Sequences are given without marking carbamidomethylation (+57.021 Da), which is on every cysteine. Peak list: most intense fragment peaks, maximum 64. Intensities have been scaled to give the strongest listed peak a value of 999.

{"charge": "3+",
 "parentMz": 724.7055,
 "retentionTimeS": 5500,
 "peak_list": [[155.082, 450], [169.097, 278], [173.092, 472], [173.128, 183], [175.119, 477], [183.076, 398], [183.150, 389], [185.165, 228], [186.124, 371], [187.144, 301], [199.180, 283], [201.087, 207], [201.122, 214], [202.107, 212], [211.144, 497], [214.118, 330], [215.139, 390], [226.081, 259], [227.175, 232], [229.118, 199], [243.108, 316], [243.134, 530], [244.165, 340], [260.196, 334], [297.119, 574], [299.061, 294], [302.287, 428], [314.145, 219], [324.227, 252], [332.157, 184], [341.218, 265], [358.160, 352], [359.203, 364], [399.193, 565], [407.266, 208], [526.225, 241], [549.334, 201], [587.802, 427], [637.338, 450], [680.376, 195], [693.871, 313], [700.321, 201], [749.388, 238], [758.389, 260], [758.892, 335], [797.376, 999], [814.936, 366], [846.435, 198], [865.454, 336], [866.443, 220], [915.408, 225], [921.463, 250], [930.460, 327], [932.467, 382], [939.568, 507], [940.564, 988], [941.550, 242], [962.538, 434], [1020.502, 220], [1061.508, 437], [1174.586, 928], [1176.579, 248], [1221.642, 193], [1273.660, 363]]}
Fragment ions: 260.196 y2 +LK; 407.266 y3 +F; 549.334 y5 +AA; 680.376 y6 +M; 932.467 y8 +DH; 1061.508 y9 +E; 1174.586 y10 +L; 587.802 y10^2+; 1273.660 y11 +V; 637.338 y11^2+; 693.871 y12^2+ +L; 758.389 y13^2+ +E; 814.936 y14^2+ +L; 865.454 y15^2+ +T; 201.087 b2 +EA; 749.388 y13-H2O^2+; 183.076 b2-H2O; 297.119 b3-H2O; 526.225 b5-H2O; 173.092 a2; 314.145 int ANQ; 358.160 int LED; 758.892 y13^2+ M+1
Putative peptide: EANQTLELVLEDHMAAFLK
How sure: near certain, 99%
Molecular formula: C96H154N24O31S
Intensity explained: 37%
Bonds covered: 13 of 18
Order not fixed by the main ion series: E1-A2, N3-Q4, D12-H13, L18-K19

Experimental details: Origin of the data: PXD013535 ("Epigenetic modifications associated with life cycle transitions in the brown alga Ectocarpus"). The sample was obtained from Ectocarpus siliculosus. Sample conditions: strain: Ec32; material: histones from isolated nuclei; extract: acid-extracted histones, SDS-PAGE gel band, protease digest. Protease for the digest: trypsin. Acquired on Q Exactive HF-X with HCD.